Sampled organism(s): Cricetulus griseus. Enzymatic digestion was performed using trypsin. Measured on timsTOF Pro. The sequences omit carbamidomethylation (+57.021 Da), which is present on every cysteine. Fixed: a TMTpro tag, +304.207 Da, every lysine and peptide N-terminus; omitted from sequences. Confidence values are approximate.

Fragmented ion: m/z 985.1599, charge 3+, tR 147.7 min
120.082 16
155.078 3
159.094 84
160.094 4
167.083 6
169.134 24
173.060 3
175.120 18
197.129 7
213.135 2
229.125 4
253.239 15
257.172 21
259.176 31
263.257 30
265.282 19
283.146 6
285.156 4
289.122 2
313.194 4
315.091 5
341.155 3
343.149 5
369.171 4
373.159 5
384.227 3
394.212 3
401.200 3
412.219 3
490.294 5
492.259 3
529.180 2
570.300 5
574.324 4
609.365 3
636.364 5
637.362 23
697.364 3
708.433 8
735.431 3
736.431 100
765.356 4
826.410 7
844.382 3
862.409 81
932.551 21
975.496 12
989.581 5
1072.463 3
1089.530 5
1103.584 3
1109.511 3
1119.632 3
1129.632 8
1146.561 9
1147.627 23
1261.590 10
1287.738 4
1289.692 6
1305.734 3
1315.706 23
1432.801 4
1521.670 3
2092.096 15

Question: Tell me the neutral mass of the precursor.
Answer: The m/z less the proton mass (1.00728), all multiplied by 3, is 2952.458 Da.

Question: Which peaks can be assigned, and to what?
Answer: y1+ at 175.120, y4+ at 492.259, y7+ at 765.356, y8+ at 862.409, y9+ at 975.496, y10+ at 1089.530, y11+ at 1146.561, y12+ at 1261.590, y14+ at 1521.670, y21++ at 1109.511, b2+ at 490.294, b3+ at 637.362, b4+ at 736.431, b6+ at 932.551, b7+ at 989.581, b9+ at 1147.627, b11+ at 1432.801, y8-H2O+ at 844.382, b9-H2O+ at 1129.632, b10-H2O+ at 1315.706, a3+ at 609.365, a4+ at 708.433, internal VP-CO at 169.134, internal VP at 197.129, internal GNL at 285.156, internal NLPS at 412.219, Imm-F at 120.082, Imm-W at 159.094

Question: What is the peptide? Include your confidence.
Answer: GQFVPVGGTWVEMDGNLPSGESMVR
P(correct): 0.99
Close rivals: none in contention

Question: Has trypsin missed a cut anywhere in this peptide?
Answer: None.